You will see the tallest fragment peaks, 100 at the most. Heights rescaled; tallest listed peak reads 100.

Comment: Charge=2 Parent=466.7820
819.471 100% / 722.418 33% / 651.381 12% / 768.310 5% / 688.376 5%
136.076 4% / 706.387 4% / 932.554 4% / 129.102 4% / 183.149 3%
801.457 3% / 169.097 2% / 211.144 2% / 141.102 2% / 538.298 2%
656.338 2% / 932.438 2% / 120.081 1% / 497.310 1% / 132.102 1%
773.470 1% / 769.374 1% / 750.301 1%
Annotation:
132.102,y1
538.298,y4
651.381,y5
722.418,y6
819.471,y7
211.144,b2
801.457,b7
183.149,a2
773.470,a7
932.554,parent
141.102,int PA-CO
169.097,int PA
688.376,int PALRYS
136.076,imm. Y
Top candidate: LPALRYSL - highly likely
Modified residues: none
Elemental formula: C44H73N11O11
Error: +0.4 ppm
Explained intensity: 90%
Bond coverage: 5 of 7
Observed mass: 931.549 Da
Residues the ladder does not order: R5-S7

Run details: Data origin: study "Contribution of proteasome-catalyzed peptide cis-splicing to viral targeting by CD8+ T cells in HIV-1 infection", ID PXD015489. The specimen is from Homo sapiens. Recorded for this sample: strain: C8166; material: T cell line cells; treatment: uninfected; extract: HLA class I-bound peptides (W6/32 immunoprecipitation). Prep note: protease digestion skipped. The peptides were measured on Orbitrap Fusion Lumos.